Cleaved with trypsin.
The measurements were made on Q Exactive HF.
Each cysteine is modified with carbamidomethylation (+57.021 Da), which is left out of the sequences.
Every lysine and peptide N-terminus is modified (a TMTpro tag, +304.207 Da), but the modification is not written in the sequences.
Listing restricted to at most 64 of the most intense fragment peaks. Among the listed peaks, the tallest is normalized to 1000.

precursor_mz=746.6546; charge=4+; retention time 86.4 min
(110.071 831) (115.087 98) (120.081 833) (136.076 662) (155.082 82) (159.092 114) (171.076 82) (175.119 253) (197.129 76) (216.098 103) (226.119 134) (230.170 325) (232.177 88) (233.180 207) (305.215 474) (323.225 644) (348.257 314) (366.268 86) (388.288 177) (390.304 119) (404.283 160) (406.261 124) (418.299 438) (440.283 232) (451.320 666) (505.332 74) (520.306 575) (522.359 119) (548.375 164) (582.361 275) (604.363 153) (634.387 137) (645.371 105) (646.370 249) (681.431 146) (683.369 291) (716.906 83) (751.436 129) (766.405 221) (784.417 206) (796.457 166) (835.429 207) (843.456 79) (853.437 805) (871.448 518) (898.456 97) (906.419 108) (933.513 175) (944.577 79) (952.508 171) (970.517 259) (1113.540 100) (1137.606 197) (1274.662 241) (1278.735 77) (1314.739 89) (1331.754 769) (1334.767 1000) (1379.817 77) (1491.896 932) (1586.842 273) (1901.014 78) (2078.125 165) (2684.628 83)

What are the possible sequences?
TNYTSVLTNVGAALHGFHDVMK, probability 0.99

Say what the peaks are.
110.071 [Imm-H], 120.081 [Imm-F], 136.076 [Imm-Y], 216.098 [int. TN], 305.215 [intact tag], 406.261 [b1+], 451.320 [y1+], 520.306 [b2+], 582.361 [y2+], 681.431 [y3+], 683.369 [b3+], 766.405 [b4-H2O+], 784.417 [b4+], 796.457 [y4+], 843.456 [y13++], 853.437 [b5-H2O+], 871.448 [b5+], 933.513 [y5+], 952.508 [b16++], 970.517 [b6+], 1137.606 [y7+], 1274.662 [y8+], 1586.842 [y12+], 1901.014 [y15+]

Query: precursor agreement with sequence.
A theoretical m/z of 746.6543 puts the error at +0.3 ppm.

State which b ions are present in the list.
b1, b2, b3, b4, b5, b6 and b16.

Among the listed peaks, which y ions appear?
y1, y2, y3, y4, y5, y7, y8, y12, y13 and y15.

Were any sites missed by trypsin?
No missed sites.